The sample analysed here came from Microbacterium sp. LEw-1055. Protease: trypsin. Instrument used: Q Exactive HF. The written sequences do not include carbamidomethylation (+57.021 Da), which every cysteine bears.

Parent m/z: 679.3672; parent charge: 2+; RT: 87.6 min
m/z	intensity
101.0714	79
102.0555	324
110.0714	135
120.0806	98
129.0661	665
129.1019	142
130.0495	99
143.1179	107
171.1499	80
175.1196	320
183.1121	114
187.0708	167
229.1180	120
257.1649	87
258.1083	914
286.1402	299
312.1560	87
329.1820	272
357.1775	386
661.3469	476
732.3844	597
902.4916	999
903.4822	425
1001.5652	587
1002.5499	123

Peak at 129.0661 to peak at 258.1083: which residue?
A gap of 129.0422 fits glutamate (E), residue mass 129.0426.

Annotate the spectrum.
- y1 +R, 175.1196
- y7, 661.3469
- y8 +A, 732.3844
- y10 +GI, 902.4916
- y11 +V, 1001.5652
- b2 +AG, 129.0661
- b3 +E, 258.1083
- b4 +V, 357.1775
- a2, 101.0714
- a4, 329.1820
- internal GE, 187.0708
- internal EV, 229.1180
- internal GEV, 286.1402
- immonium E, 102.0555

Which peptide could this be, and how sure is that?
1. AGEVVGIAGLMGAGR - high

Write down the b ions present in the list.
b2, b3 and b4.

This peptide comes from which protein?
ABC transporter ATP-binding protein (NS220_15940, A0A147ETI9, Microbacterium testaceum), residues 297 to 311; it is shared, with other genes numbering 3.